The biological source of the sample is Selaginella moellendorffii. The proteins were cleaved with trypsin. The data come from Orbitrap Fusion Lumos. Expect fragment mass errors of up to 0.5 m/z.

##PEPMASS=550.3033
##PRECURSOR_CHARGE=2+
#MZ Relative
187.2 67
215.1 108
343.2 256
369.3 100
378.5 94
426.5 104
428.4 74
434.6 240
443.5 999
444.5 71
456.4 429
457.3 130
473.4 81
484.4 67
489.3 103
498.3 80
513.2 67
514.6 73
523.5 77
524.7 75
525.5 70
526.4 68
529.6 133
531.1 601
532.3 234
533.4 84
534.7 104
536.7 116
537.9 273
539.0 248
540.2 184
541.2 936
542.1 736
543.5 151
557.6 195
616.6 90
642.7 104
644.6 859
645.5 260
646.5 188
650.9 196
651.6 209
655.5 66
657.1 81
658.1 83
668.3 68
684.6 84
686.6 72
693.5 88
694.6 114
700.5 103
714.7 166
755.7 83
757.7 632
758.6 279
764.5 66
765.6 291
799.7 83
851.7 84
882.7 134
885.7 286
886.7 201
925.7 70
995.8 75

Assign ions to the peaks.
- 557.6: y5
- 644.6: y6
- 757.7: y7
- 885.7: y8
- 443.5: y8^2
- 343.2: b3
- 456.4: b4
- 543.5: b5
- 882.7: b8
- 187.2: a2
- 428.4: a4
- 925.7: a9
- 541.2: p-18^2
- 457.3: b4+i
- 645.5: y6+i
- 758.6: y7+i
- 886.7: y8+i

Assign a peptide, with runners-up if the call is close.
DVQLSPLEAK, probability 99%